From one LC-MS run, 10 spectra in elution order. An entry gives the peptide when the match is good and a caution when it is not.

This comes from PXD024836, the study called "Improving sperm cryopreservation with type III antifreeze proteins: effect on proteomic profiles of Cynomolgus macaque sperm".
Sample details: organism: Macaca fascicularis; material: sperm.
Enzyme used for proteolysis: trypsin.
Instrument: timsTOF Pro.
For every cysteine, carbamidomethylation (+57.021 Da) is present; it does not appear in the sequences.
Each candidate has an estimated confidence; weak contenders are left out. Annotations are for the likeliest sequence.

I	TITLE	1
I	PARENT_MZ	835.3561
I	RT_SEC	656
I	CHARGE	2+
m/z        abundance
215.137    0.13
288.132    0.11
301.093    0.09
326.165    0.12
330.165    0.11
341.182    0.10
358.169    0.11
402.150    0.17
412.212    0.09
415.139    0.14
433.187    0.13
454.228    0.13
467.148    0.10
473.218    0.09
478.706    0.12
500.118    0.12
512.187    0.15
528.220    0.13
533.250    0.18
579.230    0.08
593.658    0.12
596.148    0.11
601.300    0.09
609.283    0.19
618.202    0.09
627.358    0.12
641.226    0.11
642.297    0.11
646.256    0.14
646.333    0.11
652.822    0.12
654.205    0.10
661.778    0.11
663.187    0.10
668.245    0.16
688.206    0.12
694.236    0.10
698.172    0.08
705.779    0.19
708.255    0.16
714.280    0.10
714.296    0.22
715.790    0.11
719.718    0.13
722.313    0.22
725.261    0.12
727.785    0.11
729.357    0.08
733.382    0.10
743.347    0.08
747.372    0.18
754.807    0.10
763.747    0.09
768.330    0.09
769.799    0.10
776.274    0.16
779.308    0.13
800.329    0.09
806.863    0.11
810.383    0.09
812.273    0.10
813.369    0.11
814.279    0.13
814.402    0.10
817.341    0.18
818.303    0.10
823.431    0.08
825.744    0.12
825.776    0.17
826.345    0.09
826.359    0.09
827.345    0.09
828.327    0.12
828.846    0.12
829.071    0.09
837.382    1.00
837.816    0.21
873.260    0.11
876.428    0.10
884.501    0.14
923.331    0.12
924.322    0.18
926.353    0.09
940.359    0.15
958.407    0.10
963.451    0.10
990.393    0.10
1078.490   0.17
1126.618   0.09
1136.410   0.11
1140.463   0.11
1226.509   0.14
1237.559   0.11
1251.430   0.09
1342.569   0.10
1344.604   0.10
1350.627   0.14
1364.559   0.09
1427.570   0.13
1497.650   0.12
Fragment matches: {"a2": 215.137, "b3": 330.165, "y4": 533.250, "y5": 646.333, "y11-18^2+": 661.778, "y12-17^2+": 705.779, "y12^2+": 714.296, "y13-18^2+": 769.799, "b7-18": 776.274, "p-18^2+": 826.359, "y7": 876.428, "b8": 923.331, "y8": 963.451, "y9": 1078.490, "y12": 1427.570}
ID: LESDM[Oxidation]DSETLEEQK 0.99

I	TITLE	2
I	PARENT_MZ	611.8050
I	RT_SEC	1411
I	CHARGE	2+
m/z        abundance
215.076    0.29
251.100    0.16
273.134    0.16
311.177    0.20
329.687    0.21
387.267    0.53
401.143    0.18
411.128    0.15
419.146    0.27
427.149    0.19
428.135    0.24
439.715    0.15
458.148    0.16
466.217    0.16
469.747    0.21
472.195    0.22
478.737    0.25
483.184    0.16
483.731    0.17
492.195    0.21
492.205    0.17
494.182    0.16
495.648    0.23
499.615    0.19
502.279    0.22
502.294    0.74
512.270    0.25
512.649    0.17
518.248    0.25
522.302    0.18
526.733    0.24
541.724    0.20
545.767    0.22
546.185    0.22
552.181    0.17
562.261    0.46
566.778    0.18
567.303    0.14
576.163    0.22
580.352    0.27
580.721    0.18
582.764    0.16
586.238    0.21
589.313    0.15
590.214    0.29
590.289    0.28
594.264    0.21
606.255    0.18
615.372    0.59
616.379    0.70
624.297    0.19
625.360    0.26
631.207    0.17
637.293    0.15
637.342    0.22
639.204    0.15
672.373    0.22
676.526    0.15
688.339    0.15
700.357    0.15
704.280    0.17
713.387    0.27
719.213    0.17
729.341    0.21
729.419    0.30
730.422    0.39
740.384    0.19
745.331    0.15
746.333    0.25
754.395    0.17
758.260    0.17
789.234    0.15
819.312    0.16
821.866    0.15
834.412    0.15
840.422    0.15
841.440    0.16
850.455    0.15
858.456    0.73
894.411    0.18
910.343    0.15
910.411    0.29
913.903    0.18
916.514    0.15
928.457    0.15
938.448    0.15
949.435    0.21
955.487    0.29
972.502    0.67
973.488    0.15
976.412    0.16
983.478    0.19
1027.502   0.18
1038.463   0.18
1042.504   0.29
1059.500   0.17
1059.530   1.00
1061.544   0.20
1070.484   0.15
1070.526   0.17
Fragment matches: {"b2": 251.100, "y3": 387.267, "internal ENLD": 472.195, "b4": 494.182, "y4": 502.294, "b5-18": 590.214, "y5": 615.372, "b6-17": 704.280, "y6": 729.419, "b7-17": 819.312, "y7-17": 841.440, "y7": 858.456, "y8-17": 955.487, "y8": 972.502, "y9-17": 1042.504, "y9": 1059.530}
ID: YSNENLDLVR 0.99

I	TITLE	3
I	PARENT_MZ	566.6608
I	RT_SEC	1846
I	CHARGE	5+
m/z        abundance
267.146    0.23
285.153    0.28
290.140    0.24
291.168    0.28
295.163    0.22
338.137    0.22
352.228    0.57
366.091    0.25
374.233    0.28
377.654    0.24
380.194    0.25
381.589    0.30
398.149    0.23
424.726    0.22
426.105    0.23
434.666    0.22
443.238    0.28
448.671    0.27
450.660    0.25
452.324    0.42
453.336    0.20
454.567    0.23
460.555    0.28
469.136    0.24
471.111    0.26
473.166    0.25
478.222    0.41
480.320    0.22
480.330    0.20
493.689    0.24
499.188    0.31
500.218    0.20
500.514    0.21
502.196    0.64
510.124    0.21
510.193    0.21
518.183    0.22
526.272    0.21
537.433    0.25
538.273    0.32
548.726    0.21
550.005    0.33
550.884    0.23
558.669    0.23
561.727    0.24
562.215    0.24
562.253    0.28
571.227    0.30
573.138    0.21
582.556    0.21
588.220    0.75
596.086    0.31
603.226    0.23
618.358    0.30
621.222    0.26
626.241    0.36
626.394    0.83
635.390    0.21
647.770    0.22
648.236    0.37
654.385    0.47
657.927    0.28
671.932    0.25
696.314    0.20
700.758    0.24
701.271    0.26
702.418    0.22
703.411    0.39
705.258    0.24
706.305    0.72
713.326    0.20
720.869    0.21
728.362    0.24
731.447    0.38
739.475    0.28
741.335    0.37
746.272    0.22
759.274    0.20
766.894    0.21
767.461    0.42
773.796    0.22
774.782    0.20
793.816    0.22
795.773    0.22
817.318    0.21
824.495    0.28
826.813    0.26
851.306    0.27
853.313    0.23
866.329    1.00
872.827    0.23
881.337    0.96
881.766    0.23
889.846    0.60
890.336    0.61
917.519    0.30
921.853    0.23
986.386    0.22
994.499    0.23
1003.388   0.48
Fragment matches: {"internal GQV": 285.153, "y2": 290.140, "internal MEH": 398.149, "y4": 478.222, "b4": 480.330, "y8-17^2+": 493.689, "y8^2+": 502.196, "y13^3+": 550.884, "y9-18^2+": 561.727, "y9-17^2+": 562.215, "y10-18^2+": 626.241, "a6": 626.394, "b6": 654.385, "y11^2+": 700.758, "y6": 706.305, "a7": 739.475, "b7": 767.461, "y12-17^2+": 773.796, "y13-17^2+": 817.318, "b8": 824.495, "y7": 866.329, "y14-17^2+": 881.337, "y14^2+": 889.846, "y8-17": 986.386, "y8": 1003.388}
ID: IRPISSIGQVQSYMEHHCNNSTDR 0.90

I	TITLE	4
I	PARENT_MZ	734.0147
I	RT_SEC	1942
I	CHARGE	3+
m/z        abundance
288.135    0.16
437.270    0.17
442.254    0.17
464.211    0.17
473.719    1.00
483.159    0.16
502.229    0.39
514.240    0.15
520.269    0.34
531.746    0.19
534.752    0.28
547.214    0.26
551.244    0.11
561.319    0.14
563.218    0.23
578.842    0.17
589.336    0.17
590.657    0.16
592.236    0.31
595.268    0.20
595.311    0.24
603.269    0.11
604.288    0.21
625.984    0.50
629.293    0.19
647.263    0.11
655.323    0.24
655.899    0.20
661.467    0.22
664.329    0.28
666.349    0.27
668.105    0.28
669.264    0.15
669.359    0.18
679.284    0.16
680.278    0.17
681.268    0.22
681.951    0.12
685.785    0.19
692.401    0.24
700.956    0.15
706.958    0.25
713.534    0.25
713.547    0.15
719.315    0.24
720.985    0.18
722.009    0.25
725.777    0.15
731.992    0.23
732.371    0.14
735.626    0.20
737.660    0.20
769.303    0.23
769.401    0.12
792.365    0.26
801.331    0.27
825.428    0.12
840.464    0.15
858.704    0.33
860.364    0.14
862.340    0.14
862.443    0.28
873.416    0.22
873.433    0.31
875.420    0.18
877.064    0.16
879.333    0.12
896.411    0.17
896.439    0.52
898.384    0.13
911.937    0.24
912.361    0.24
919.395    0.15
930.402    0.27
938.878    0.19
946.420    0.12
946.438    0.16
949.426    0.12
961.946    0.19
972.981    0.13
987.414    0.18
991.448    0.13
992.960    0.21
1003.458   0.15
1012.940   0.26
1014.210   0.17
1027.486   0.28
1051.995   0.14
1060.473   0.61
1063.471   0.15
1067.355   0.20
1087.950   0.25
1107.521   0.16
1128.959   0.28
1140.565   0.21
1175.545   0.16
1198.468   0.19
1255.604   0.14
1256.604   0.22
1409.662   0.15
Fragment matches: {"y8^2+": 473.719, "y9^2+": 502.229, "b10^2+": 514.240, "b6": 595.311, "b7": 666.349, "y5": 679.284, "y6": 792.365, "b9": 896.439, "y8": 946.438, "y18-17^2+": 949.426, "y9": 1003.458, "b10": 1027.486, "y10": 1060.473, "b11": 1140.565}
ID: TAIHTAATEMLGGPGIESQCR 0.90

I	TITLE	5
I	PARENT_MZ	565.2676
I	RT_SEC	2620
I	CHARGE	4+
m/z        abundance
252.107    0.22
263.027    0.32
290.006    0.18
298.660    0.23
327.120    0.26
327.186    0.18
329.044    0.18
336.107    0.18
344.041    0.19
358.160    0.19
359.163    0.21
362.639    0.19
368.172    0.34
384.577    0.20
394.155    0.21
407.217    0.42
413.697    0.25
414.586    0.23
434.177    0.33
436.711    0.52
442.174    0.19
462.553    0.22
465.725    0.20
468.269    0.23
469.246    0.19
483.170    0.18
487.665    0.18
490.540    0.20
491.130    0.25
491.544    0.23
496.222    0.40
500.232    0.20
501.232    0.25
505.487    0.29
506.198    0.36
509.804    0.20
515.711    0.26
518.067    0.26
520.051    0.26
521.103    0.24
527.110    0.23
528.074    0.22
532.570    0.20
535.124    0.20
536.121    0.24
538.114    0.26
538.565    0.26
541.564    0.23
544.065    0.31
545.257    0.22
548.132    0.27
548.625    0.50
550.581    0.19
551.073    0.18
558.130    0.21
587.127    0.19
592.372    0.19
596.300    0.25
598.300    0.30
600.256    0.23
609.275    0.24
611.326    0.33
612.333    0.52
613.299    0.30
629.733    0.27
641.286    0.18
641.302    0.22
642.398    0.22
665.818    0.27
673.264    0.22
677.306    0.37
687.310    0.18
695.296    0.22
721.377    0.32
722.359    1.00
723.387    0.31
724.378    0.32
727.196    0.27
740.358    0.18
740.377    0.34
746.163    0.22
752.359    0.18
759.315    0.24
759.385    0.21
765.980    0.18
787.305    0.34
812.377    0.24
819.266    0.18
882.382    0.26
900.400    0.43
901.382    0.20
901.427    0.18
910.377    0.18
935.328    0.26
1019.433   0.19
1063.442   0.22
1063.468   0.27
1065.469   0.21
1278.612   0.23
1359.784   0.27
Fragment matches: {"b6^2+": 394.155, "y10^2+": 598.300, "y5": 611.326, "b5": 673.264, "y6-17": 722.359, "a6": 759.315, "b6": 787.305, "b7-18": 882.382, "b7": 900.400, "b8": 1063.468, "y9-17": 1065.469}
ID: CVFEHNIYLEDVQMVHPK 0.90

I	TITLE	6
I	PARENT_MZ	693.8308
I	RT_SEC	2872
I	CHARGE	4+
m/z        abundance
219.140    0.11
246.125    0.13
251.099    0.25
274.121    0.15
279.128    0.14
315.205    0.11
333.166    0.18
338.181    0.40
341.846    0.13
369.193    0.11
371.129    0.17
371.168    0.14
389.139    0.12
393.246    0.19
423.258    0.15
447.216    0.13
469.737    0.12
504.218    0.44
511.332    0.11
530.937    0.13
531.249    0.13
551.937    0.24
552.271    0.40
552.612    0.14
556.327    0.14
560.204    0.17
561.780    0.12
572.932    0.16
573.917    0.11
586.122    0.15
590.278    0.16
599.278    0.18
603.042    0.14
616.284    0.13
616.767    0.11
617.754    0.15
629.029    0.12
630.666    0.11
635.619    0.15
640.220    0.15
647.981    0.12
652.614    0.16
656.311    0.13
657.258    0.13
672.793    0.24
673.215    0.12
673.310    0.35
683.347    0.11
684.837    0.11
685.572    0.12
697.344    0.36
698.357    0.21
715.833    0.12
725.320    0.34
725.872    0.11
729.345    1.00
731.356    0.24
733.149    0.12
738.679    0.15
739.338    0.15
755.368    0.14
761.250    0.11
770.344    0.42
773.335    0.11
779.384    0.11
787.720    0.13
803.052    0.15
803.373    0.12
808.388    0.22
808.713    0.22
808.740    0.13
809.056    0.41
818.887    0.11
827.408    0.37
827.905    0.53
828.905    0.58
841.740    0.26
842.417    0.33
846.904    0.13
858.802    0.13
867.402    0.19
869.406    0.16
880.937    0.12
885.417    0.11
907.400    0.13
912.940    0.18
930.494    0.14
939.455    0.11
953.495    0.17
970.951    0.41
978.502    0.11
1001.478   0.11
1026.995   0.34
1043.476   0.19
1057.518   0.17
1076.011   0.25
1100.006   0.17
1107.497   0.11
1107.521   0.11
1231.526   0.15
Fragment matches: {"b2": 251.099, "y2": 338.181, "b4": 447.216, "y8^2+": 504.218, "y14^3+": 551.937, "y14^3+ 13C": 552.271, "internal PLCID": 599.278, "y5": 657.258, "y12-64^2+": 697.344, "y12^2+": 729.345, "y21^3+": 808.388, "y14-17^2+": 818.887, "y14^2+": 827.408, "y14^2+ 13C": 827.905, "y16-64^2+": 880.937, "y16^2+": 912.940, "y18^2+": 1026.995, "y10": 1231.526}
ID: YSVPLCIDGNPVLLSHHNVM[Oxidation]GDYR 0.90

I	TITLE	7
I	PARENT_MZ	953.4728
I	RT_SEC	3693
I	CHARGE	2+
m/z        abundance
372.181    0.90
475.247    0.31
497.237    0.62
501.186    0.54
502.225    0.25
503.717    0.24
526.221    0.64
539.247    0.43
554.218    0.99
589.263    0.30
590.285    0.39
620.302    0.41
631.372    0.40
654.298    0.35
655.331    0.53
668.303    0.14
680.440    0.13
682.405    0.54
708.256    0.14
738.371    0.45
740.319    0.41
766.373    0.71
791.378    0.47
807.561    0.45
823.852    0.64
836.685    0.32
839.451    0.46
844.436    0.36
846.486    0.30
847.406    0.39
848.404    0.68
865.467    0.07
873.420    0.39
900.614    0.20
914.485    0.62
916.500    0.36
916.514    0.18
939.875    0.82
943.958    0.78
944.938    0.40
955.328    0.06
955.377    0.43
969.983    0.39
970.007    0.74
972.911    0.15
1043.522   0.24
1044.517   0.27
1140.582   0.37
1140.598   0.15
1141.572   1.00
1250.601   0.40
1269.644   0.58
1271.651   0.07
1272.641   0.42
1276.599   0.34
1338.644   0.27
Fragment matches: {"b4": 475.247, "b5-18": 620.302, "y5": 631.372, "a6": 738.371, "b6": 766.373, "y14^2+": 847.406, "y8": 914.485, "y9": 1043.522, "y9 13C": 1044.517, "y10": 1140.582}
ID: VLFDYQPEAPDELTLR 0.90

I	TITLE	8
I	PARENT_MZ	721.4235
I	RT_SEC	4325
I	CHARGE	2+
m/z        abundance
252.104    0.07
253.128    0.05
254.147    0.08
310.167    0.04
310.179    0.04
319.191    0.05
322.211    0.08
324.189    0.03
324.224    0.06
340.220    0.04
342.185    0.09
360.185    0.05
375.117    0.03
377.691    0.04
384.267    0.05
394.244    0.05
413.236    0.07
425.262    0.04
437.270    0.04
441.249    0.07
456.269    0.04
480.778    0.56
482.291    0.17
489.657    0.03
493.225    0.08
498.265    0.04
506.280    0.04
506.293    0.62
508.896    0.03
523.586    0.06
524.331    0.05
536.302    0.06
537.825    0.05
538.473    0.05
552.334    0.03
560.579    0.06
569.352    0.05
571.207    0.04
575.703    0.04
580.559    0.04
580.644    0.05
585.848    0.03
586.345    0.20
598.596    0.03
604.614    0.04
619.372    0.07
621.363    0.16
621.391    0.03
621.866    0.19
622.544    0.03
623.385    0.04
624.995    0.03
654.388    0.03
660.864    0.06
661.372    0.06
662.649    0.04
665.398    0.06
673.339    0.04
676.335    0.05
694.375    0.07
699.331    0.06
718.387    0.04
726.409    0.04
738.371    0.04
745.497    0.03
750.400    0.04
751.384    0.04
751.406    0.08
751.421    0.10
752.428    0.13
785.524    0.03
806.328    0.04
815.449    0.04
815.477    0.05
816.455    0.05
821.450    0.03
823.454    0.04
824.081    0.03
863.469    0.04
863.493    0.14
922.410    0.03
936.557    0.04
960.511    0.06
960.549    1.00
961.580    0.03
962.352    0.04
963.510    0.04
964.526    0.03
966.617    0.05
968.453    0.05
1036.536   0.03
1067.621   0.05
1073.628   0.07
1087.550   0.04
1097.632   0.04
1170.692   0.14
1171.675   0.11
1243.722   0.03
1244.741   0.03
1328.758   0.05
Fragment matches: {"b10": 863.493, "b11": 960.549, "b12": 1073.628, "b13": 1170.692, "y13": 1243.722}
ID: VVPAAGTVPAPLPPR 0.35; or VRIISGSPLGSLSR 0.05; or another sequence or form 0.60
The evidence is split between these peptides.

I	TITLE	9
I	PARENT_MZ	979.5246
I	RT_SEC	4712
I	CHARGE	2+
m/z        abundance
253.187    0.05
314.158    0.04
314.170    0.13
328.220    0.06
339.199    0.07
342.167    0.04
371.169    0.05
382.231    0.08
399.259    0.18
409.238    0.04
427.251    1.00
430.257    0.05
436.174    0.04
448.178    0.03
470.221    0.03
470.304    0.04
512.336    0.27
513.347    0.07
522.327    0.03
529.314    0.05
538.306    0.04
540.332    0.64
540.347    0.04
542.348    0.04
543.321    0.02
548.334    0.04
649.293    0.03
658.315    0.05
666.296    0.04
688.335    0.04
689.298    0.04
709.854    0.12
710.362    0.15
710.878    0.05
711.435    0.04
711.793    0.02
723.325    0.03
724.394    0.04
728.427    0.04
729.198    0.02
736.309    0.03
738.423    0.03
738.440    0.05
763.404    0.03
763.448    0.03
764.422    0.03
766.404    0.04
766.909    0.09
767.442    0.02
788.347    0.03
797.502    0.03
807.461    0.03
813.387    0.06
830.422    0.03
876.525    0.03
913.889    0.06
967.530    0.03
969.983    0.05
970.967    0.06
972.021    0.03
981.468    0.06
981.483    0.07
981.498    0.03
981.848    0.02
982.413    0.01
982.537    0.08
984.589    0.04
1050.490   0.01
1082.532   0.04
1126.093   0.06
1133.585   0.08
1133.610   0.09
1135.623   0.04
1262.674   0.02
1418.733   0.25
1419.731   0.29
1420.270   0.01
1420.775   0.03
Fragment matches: {"b3": 314.170, "internal TLI": 328.220, "a4": 399.259, "b4-18": 409.238, "b4": 427.251, "y5-18": 513.347, "b5-18": 522.327, "b5": 540.332, "b7": 738.440, "y7": 763.448, "y14^2+": 766.404, "b8-18": 807.461, "y8": 876.525, "y10": 1133.610, "y13": 1418.733, "y13 13C": 1419.731}
ID: LAELIPTSPCLMTLISAK 0.90

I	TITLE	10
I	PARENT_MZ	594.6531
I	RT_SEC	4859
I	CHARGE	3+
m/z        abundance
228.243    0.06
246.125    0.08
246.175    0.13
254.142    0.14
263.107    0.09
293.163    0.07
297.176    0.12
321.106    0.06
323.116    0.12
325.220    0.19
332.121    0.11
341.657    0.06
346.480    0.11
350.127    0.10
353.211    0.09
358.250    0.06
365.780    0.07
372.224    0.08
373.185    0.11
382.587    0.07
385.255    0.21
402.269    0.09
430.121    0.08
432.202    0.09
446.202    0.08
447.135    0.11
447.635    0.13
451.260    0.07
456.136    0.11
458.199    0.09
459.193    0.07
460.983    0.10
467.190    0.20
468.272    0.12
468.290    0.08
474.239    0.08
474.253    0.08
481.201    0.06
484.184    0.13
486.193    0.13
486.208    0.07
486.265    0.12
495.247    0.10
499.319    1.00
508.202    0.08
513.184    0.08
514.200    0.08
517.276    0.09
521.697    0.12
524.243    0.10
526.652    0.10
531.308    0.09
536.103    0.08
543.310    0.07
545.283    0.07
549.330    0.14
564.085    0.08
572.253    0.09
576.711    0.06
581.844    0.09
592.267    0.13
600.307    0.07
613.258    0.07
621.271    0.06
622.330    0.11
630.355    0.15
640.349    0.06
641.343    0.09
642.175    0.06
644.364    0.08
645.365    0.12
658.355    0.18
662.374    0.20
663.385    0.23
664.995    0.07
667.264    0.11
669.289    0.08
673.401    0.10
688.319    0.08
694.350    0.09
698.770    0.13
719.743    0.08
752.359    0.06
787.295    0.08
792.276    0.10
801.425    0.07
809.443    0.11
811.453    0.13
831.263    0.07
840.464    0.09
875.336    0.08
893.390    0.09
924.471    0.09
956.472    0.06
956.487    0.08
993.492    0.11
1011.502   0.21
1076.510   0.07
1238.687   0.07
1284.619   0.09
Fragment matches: {"y2": 246.175, "internal LVC": 373.185, "y4": 402.269, "internal LVCL": 486.265, "y5": 499.319, "a5": 517.276, "b5": 545.283, "a6": 630.355, "b6-18": 640.349, "y6-17": 645.365, "b6": 658.355, "y6": 662.374, "y7": 809.443, "b8-18": 840.464, "y8": 924.471, "y9-18": 993.492, "y9": 1011.502}
ID: ATLVCLISDFYPGVVK 0.99